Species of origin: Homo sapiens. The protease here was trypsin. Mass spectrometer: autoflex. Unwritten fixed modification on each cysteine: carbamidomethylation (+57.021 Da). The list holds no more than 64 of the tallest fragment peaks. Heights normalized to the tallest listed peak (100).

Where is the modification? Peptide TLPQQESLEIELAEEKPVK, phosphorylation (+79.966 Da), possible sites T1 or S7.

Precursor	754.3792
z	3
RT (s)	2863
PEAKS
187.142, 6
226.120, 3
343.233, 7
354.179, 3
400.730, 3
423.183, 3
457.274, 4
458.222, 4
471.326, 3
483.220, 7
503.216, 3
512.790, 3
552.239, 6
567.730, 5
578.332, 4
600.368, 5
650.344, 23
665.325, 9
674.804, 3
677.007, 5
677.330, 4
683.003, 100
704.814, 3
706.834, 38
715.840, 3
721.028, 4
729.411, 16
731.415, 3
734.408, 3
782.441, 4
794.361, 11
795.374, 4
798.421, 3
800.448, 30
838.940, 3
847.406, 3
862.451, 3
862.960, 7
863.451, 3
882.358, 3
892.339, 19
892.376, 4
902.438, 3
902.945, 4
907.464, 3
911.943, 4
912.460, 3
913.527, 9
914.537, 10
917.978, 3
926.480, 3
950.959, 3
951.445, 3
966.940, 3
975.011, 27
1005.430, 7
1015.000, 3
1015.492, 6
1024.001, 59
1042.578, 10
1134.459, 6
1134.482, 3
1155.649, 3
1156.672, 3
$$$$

The modification sits at S7, so the peptide is TLPQQES[Phospho]LEIELAEEKPVK. S7 fits y14^2 at 847.406 and y17^2 at 1024.001; the alternative, T1, fails to.

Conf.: 99%
Interpreted peaks:
y3 343.23
y4 471.33
y5 600.37
y6 729.41
y7 800.45
y7^2 400.73
y8 913.53
y8^2 457.27
y9 1042.58
y10 1155.65
y10^2 578.33
y14^2 847.41
y17^2 1024.00
y17^3 683.00
y7-18 782.44
y9-18^2 512.79
y14-98^2 798.42
y15-98^2 862.45
y15-18^2 902.44
y16-98^2 926.48
y17-98^2 975.01
y17-18^2 1015.00
y17-17^2 1015.49
b16-18^2 950.96
b16-17^2 951.45
a2 187.14
int(PQ) 226.12
int(PQQ) 354.18
int(AEEK) 458.22
int(PQQE) 483.22
y15-18^2 13C 902.95
y8 13C 914.54